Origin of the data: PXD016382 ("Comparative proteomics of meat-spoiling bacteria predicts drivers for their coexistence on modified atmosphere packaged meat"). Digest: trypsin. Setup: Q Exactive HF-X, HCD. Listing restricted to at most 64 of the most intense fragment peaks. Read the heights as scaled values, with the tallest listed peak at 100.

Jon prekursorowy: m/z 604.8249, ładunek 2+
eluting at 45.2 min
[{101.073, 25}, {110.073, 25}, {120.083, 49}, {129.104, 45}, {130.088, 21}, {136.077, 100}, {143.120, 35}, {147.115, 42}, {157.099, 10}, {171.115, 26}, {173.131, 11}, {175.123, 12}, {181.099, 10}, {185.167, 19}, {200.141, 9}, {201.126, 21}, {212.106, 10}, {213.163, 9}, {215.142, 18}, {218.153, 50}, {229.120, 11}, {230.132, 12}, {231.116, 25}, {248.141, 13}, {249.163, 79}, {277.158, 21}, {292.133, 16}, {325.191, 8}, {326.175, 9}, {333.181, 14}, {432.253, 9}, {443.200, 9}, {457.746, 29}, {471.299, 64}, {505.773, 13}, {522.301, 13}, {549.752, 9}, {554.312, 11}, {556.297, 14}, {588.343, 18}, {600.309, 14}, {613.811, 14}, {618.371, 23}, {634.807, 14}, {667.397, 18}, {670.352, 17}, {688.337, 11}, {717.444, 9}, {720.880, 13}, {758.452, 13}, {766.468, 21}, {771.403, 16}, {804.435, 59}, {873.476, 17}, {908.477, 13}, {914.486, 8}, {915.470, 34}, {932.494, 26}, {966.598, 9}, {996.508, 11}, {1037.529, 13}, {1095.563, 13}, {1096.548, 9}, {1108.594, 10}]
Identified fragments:
  147.12 y1
  471.30 y4
  618.37 y5
  804.44 y7
  932.49 y8
  1095.56 y9
  277.16 b2
  129.10 y1-H2O
  130.09 y1-NH3
  914.49 y8-H2O
  915.47 y8-NH3
  457.75 y8-H2O++
  249.16 a2
  212.11 PN internal
  292.13 YQ internal
  325.19 PNL internal
  101.07 Imm-Q
  120.08 Imm-F
  136.08 Imm-Y
Leading candidate: IYQGEFPNLK - 99%
PTMs: none
Elemental formula: C57H85N13O16
Monoisotopic mass: 1207.6237 Da
Explained intensity: 50%
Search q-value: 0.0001
Observed mass: 1207.635 Da
Order not shown by the fragments: G4-E5, P7-L9